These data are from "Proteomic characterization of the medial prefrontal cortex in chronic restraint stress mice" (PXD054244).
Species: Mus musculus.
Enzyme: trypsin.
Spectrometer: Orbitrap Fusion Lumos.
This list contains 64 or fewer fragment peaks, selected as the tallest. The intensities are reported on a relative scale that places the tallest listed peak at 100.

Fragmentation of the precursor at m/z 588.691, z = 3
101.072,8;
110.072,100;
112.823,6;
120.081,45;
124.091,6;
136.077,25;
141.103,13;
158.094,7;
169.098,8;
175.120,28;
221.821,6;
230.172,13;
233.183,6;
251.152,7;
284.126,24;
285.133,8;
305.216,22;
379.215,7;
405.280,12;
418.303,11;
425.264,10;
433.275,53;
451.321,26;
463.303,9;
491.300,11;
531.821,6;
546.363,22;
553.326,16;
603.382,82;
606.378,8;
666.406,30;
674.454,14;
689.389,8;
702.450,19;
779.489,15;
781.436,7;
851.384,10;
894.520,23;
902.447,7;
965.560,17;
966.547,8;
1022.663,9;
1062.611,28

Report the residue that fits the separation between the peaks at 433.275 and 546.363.
That is a gap of 113.088, so it matches leucine or isoleucine (L/I) (residue mass 113.084).

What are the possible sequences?
1. [+304.2071]-QLGVPADILQHLR - 0.99

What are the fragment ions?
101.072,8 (immonium Q);
110.072,100 (immonium H);
112.823,6 (unknown);
120.081,45 (unknown);
124.091,6 (unknown);
136.077,25 (unknown);
141.103,13 (internal-PA-CO);
158.094,7 (y1-NH3);
169.098,8 (internal-PA);
175.120,28 (y1);
221.821,6 (unknown);
230.172,13 (unknown);
233.183,6 (unknown);
251.152,7 (internal-HL);
284.126,24 (internal-PAD);
285.133,8 (unknown);
305.216,22 (tag ion);
379.215,7 (unknown);
405.280,12 (a1);
418.303,11 (unknown);
425.264,10 (y3);
433.275,53 (b1);
451.321,26 (unknown);
463.303,9 (unknown);
491.300,11 (unknown);
531.821,6 (unknown);
546.363,22 (b2);
553.326,16 (y4);
603.382,82 (b3);
606.378,8 (unknown);
666.406,30 (y5);
674.454,14 (a4);
689.389,8 (unknown);
702.450,19 (b4);
779.489,15 (y6);
781.436,7 (unknown);
851.384,10 (unknown);
894.520,23 (y7);
902.447,7 (unknown);
965.560,17 (y8);
966.547,8 (unknown);
1022.663,9 (unknown);
1062.611,28 (y9)

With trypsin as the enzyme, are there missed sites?
None were missed.